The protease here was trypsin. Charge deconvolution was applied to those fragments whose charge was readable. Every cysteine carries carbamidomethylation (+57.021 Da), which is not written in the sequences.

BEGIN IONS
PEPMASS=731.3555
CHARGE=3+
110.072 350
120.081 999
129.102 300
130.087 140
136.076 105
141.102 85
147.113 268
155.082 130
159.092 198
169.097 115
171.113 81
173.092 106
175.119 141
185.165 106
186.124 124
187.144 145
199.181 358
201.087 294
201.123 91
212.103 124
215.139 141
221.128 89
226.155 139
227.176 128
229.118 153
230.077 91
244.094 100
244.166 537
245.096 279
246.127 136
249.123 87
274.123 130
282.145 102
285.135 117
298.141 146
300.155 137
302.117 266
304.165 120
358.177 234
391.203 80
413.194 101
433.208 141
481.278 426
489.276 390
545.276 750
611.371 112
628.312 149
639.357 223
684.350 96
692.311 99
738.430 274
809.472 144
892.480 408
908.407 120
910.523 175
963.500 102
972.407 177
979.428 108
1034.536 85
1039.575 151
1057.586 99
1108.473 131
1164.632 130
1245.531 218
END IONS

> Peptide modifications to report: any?
Yes. Modification list: oxidation on M14 and oxidation on M17.

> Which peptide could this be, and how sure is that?
LLQFHVATFVDNDM(ox)PGM(ox)PK (secure, 99%)

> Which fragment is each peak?
- 120.08: imm(F)
- 545.28: y5
- 244.17: y2
- 481.28: y5-CH4SO
- 199.18: a2
- 110.07: imm(H)
- 129.10: y1-H2O
- 738.43: b6
- 147.11: y1
- 302.12: M(ox)PG internal
- 639.36: b5
- 972.41: y9-CH4SO
- 910.52: b8
- 1039.58: b9-H2O
- 628.31: y6-CH4SO
- 809.47: b7
- 130.09: y1-NH3
- 226.16: y2-H2O
- 227.18: b2
- 611.37: a5
- 413.19: QFH internal
- 692.31: y6
- 1057.59: b9
- 391.20: y3